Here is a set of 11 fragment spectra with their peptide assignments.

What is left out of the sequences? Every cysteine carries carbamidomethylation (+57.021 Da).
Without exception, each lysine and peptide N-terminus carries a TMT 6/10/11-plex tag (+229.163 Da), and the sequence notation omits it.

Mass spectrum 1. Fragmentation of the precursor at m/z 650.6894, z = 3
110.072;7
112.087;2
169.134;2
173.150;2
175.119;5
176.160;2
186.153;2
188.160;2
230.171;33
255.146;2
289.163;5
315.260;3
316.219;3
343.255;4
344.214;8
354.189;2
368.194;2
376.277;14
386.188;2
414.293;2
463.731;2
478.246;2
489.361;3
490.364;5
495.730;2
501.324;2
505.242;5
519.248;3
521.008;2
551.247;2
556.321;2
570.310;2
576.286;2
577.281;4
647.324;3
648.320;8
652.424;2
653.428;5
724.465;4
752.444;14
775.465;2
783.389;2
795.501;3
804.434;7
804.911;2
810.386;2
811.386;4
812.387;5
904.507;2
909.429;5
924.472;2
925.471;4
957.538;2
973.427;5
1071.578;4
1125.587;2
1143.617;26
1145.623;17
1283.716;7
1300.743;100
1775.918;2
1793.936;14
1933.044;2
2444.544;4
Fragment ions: 175.119 y1 | 289.163 y2 | 775.465 y4 | 904.507 y5 | 343.255 b1 | 414.293 b2 | 501.324 b3 | 804.434 b6 | 315.260 a1 | 112.087 immonium R-NH3 | 230.171 intact tag
Match: LASTSDIEEKENR
Assignment confidence: fairly high, 90%
Could also be: none found
Modifications: only the fixed ones
Molecular formula: C76[13C]8H142N20[15N]2O30
Precursor error: -0.4 ppm
Backbone bonds with an ion: 8 of 12
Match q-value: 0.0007

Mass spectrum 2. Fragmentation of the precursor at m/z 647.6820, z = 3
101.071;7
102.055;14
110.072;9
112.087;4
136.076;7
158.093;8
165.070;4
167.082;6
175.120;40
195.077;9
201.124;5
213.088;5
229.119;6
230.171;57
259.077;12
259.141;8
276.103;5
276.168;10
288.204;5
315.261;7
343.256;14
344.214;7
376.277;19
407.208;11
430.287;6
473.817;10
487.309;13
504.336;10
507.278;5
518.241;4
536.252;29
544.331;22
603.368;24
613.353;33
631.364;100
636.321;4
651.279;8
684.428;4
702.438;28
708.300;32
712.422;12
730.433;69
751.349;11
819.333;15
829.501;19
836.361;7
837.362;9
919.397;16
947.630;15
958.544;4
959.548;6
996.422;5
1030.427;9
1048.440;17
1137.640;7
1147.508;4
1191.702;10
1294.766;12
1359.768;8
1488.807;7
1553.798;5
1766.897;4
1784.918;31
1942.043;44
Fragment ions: 175.120 y1 | 288.204 y2 | 473.817 y6^2 | 344.214 b1 | 507.278 b2 | 636.321 b3 | 751.349 b4 | 158.093 y1-NH3 | 102.055 immonium E | 112.087 immonium R-NH3 | 136.076 immonium Y | 230.171 intact tag
Match: NYEDEDSLKTLR
Assignment confidence: fairly high, 90%
Could also be: none found
Modifications: only the fixed ones
Molecular formula: C78[13C]8H139N19[15N]2O29
Precursor error: -0.8 ppm
Backbone bonds with an ion: 7 of 11
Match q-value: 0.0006

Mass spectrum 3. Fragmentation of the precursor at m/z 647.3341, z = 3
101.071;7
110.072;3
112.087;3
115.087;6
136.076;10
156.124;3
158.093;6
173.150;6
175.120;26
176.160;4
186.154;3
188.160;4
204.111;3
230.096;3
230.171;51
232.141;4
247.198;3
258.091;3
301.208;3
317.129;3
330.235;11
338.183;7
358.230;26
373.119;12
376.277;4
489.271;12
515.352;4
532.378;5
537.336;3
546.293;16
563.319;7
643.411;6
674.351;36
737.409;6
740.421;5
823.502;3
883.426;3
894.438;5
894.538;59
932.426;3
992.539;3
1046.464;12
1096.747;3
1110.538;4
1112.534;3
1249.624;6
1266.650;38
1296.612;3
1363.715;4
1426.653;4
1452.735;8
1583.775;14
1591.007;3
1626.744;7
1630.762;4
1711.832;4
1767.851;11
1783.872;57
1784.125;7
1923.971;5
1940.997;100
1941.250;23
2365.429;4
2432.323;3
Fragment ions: 175.120 y1 | 532.378 y2 | 823.502 y4 | 894.538 y5 | 1266.650 y8 | 358.230 b1 | 489.271 b2 | 546.293 b3 | 674.351 b4 | 1046.464 b7 | 158.093 y1-NH3 | 515.352 y2-NH3 | 643.411 y3-NH3 | 992.539 y6-NH3 | 1249.624 y8-NH3 | 330.235 a1 | 317.129 MGQ internal | 373.119 PCD internal | 101.071 immonium Q | 112.087 immonium R-NH3 | 136.076 immonium Y | 230.171 intact tag
Match: QMGQPCDAYQKR
Assignment confidence: high, 99%
Could also be: none found
Modifications: only the fixed ones
Molecular formula: C76[13C]8H136N22[15N]2O24S2
Precursor error: -0.3 ppm
Backbone bonds with an ion: 8 of 11
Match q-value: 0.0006

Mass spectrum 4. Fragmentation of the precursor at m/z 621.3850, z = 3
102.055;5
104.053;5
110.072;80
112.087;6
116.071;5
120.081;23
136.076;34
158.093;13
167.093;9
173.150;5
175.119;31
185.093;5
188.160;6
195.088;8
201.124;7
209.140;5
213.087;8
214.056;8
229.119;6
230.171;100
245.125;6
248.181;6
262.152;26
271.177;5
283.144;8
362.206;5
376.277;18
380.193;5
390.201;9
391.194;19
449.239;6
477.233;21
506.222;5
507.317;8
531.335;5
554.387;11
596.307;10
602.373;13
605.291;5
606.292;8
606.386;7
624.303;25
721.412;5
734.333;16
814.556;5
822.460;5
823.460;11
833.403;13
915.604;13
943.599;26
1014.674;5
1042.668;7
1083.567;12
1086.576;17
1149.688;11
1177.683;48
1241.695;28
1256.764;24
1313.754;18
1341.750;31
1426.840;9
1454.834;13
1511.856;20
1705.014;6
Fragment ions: 376.277 y1 | 507.317 y2 | 606.386 y3 | 721.412 y4 | 814.556 b3 | 943.599 b4 | 1042.668 b5 | 1256.764 b7 | 915.604 a4 | 1014.674 a5 | 102.055 immonium E | 104.053 immonium M | 230.171 intact tag
Match: VKQEVVDVMK
Assignment confidence: fairly high, 90%
Could also be: none found
Modifications: only the fixed ones
Molecular formula: C75[13C]12H151N16[15N]3O22S
Precursor error: +0.9 ppm
Backbone bonds with an ion: 7 of 9
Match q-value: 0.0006

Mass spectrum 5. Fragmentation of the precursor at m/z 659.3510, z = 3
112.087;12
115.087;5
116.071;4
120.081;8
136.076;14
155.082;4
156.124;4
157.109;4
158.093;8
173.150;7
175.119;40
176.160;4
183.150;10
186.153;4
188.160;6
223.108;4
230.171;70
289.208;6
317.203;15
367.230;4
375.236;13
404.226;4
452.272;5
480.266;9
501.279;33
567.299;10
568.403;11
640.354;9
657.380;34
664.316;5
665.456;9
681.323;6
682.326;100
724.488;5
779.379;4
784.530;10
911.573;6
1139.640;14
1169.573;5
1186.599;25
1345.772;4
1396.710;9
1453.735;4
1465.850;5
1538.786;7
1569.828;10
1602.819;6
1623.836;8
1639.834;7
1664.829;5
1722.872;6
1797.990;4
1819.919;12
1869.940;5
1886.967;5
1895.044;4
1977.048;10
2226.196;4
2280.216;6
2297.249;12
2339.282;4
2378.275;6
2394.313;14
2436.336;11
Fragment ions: 175.119 y1 | 375.236 y3 | 367.230 b1 | 724.488 b2 | 1139.640 b5 | 157.109 y1-H2O | 158.093 y1-NH3 | 112.087 immonium R-NH3 | 120.081 immonium F | 230.171 intact tag
Match: HKWNDFAEDSLR
Assignment confidence: fairly high, 90%
Could also be: none found
Modifications: only the fixed ones
Molecular formula: C83[13C]8H136N22[15N]2O25
Precursor error: -0.3 ppm
Backbone bonds with an ion: 5 of 11
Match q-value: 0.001

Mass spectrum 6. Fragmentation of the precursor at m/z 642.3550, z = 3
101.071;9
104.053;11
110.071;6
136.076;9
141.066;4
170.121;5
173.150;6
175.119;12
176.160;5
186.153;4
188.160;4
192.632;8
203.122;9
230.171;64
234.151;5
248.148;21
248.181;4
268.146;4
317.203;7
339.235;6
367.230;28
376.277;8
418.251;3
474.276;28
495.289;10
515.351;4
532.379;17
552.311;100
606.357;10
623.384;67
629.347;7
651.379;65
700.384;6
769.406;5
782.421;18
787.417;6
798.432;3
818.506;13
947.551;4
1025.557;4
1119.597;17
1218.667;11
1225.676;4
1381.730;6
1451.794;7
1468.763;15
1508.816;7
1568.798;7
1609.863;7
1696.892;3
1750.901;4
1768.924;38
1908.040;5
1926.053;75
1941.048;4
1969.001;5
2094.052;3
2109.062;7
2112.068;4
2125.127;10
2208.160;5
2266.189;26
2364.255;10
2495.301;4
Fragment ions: 376.277 y1 | 532.379 y2 | 1025.557 y7 | 1225.676 y9 | 317.203 b1 | 418.251 b2 | 629.347 b5 | 700.384 b6 | 787.417 b7 | 515.351 y2-NH3 | 769.406 b7-H2O | 136.076 immonium Y | 230.171 intact tag
Match: STGPGASLGTGYDRK
Assignment confidence: fairly high, 90%
Could also be: none found
Modifications: only the fixed ones
Molecular formula: C77[13C]8H139N21[15N]2O27
Precursor error: +0.6 ppm
Backbone bonds with an ion: 8 of 14
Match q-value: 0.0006

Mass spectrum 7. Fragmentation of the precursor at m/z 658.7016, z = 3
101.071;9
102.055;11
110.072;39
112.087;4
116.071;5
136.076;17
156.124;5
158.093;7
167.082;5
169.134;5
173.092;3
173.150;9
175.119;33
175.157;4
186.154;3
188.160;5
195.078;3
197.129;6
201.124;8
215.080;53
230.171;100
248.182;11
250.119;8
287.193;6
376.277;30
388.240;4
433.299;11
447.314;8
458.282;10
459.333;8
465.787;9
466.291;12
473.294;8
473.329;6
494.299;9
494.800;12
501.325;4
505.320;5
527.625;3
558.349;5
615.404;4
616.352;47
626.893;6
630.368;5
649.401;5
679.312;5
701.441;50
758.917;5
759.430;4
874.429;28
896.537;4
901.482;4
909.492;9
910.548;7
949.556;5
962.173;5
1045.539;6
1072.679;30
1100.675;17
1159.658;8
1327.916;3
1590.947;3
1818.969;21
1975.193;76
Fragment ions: 175.119 y1 | 874.429 y8 | 758.917 y12^2 | 458.282 b2 | 465.787 b4^2 | 494.299 b5^2 | 1100.675 b6 | 158.093 y1-NH3 | 1072.679 a6 | 102.055 immonium E | 112.087 immonium R-NH3 | 230.171 intact tag | 494.800 b5^2 13C
Match: LDKDGIPVSSEAER
Assignment confidence: fairly high, 90%
Could also be: none found
Modifications: only the fixed ones
Molecular formula: C79[13C]8H146N20[15N]2O29
Precursor error: -0.3 ppm
Backbone bonds with an ion: 5 of 13
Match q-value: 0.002

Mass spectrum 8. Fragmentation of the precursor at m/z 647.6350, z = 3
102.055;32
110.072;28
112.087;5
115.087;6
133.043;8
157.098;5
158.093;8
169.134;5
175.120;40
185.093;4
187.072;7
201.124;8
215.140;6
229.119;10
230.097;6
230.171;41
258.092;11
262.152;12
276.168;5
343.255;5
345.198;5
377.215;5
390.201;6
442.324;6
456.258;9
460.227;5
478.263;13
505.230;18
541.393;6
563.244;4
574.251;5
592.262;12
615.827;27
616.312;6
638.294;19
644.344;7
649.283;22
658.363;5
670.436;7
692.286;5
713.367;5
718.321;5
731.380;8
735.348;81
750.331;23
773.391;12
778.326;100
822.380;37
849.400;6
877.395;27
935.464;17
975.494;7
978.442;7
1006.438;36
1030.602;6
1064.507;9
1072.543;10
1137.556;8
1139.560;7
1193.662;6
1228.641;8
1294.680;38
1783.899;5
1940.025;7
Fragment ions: 175.120 y1 | 276.168 y2 | 377.215 y3 | 478.263 y4 | 638.294 y5 | 735.348 y6 | 822.380 y7 | 935.464 y8 | 1064.507 y9 | 390.201 b1 | 505.230 b2 | 592.262 b3 | 649.283 b4 | 778.326 b5 | 877.395 b6 | 1006.438 b7 | 158.093 y1-NH3 | 718.321 y6-NH3 | 574.251 b3-H2O | 750.331 a5 | 849.400 a6 | 978.442 a7 | 157.098 SP-CO internal | 185.093 SP internal | 187.072 GE internal | 201.124 LS internal | 229.119 EV internal | 230.097 PC-CO internal | 258.092 PC internal | 102.055 immonium E | 112.087 immonium R-NH3 | 133.043 immonium C(cam) | 230.171 intact tag
Match: CDSGEVELSPCTTTR
Assignment confidence: high, 99%
Could also be: none found
Modifications: only the fixed ones
Molecular formula: C74[13C]4H130N21[15N]O31S2
Precursor error: +0.7 ppm
Backbone bonds with an ion: 14 of 14
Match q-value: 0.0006

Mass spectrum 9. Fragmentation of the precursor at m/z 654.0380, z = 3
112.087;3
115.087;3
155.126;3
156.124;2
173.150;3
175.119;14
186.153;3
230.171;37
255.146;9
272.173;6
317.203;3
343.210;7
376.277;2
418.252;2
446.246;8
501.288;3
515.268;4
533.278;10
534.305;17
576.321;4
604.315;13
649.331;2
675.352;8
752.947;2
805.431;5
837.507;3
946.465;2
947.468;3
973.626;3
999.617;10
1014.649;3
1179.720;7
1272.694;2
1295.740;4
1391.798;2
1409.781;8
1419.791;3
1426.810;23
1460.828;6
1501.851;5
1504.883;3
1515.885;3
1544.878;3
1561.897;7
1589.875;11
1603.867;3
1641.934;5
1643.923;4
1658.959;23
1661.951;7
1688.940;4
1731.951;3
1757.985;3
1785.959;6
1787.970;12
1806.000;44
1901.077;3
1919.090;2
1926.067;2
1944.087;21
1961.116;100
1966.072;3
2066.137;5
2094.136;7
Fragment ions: 175.119 y1 | 272.173 y2 | 534.305 y4 | 649.331 y5 | 946.465 y8 | 501.288 b3 | 1014.649 b5 | 1426.810 b9 | 1589.875 b10 | 1688.940 b11 | 255.146 y2-NH3 | 1409.781 b9-NH3 | 112.087 immonium R-NH3 | 230.171 intact tag
Match: AAEKRPAEDYVPR
Assignment confidence: high, 99%
Could also be: none found
Modifications: only the fixed ones
Molecular formula: C81[13C]8H144N22[15N]2O25
Precursor error: -1.1 ppm
Backbone bonds with an ion: 7 of 12
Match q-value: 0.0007

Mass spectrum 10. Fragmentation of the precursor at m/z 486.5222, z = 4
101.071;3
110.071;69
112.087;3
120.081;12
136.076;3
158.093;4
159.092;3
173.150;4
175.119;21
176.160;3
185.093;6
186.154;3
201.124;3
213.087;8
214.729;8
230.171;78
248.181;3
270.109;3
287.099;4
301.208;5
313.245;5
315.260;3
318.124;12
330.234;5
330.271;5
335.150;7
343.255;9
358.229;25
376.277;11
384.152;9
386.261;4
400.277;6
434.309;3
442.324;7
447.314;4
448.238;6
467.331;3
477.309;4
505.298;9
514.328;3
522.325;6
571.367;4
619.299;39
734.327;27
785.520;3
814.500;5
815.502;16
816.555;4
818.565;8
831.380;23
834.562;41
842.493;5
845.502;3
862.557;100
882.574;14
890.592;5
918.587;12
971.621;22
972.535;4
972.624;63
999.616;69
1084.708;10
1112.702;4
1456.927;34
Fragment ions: 175.119 y1 | 335.150 y2 | 448.238 y3 | 619.299 y5 | 734.327 y6 | 831.380 y7 | 358.229 b1 | 505.298 b2 | 862.557 b3 | 999.616 b4 | 1112.702 b5 | 158.093 y1-NH3 | 318.124 y2-NH3 | 330.234 a1 | 834.562 a3 | 971.621 a4 | 1084.708 a5 | 185.093 PD-CO internal | 213.087 PD internal | 270.109 PDG internal | 287.099 DGN internal | 384.152 PDGN internal | 101.071 immonium Q | 110.071 immonium H | 112.087 immonium R-NH3 | 120.081 immonium F | 230.171 intact tag
Match: QFKHLPDGNICR
Assignment confidence: high, 99%
Could also be: none found
Modifications: only the fixed ones
Molecular formula: C80[13C]8H141N23[15N]2O22S
Precursor error: -0.8 ppm
Backbone bonds with an ion: 10 of 11
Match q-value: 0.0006

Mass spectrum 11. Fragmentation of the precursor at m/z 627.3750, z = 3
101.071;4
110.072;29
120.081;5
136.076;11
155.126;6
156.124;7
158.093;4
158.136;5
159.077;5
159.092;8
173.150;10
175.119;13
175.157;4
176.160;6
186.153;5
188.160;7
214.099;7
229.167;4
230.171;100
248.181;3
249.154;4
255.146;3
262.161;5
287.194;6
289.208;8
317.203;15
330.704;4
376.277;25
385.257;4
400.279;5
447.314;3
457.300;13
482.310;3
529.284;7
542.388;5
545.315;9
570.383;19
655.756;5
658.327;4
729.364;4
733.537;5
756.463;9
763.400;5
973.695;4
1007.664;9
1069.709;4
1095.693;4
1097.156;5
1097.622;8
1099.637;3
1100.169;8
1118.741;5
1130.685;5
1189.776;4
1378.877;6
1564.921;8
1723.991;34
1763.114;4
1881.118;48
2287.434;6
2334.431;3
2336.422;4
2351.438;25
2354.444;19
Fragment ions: 376.277 y1 | 733.537 y2 | 317.203 b1 | 529.284 b3 | 658.327 b4 | 729.364 b5 | 289.208 a1 | 136.076 immonium Y | 230.171 intact tag
Match: SPDEAYAIAKK
Assignment confidence: fairly high, 90%
Could also be: none found
Modifications: only the fixed ones
Molecular formula: C77[13C]12H145N16[15N]3O24
Precursor error: +0.4 ppm
Backbone bonds with an ion: 6 of 10
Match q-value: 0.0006

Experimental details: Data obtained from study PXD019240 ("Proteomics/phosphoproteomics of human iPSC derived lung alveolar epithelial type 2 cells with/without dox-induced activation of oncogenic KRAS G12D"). Sampled organism(s): Homo sapiens. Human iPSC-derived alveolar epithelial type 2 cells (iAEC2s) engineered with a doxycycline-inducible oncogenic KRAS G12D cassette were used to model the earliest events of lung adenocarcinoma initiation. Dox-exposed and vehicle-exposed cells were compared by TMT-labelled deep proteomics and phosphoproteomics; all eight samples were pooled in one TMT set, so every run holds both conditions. The digesting enzyme was trypsin. Recorded on Q Exactive HF-X. The peak lists were processed by MaxQuant, which moves fragments of known charge to their 1+ m/z.